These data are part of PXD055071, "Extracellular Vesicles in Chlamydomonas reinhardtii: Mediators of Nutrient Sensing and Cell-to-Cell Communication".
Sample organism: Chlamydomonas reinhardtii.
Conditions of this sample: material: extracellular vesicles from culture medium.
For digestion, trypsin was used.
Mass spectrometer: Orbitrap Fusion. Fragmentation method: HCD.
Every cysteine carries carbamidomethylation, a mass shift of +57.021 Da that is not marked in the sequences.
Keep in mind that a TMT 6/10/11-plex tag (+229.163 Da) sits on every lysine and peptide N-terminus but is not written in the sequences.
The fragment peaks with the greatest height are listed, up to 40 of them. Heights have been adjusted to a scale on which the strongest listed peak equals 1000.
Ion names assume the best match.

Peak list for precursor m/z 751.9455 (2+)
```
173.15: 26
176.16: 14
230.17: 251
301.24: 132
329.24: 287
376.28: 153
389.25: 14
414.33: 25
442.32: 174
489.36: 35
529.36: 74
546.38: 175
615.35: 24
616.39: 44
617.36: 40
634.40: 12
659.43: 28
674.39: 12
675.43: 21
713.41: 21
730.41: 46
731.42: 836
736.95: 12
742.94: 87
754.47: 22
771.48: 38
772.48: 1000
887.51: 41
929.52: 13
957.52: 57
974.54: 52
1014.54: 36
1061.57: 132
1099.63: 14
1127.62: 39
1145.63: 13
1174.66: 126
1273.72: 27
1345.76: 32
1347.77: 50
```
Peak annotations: 230.17 [intact tag] | 301.24 [a1+] | 329.24 [b1+] | 376.28 [y1+] | 414.33 [a2+] | 442.32 [b2+] | 489.36 [y2+] | 529.36 [b3+] | 546.38 [y3+] | 616.39 [b4+] | 713.41 [b5-H2O+] | 731.42 [b5+] | 742.94 [precursor-H2O++] | 754.47 [y5-H2O+] | 772.48 [y5+] | 887.51 [y6+] | 929.52 [a7+] | 957.52 [b7+] | 974.54 [y7+] | 1014.54 [b8+] | 1061.57 [y8+] | 1099.63 [a9+] | 1127.62 [b9+] | 1174.66 [y9+]
Possible peptides:
  VISSDPEGLK - 0.99
PTMs: only the fixed ones
Molecular formula: C61[13C]8H117N13[15N]2O21
Precursor mass error: +0.5 ppm
Explained intensity: 90%
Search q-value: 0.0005
Protein match: 1,3-beta-glucan synthase (CHLRE_13g574900v5, A0A2K3CZX6)
Protein's organism: Chlamydomonas reinhardtii
Precursor neutral mass: 1501.876 Da
Residues the ladder does not order: P6-E7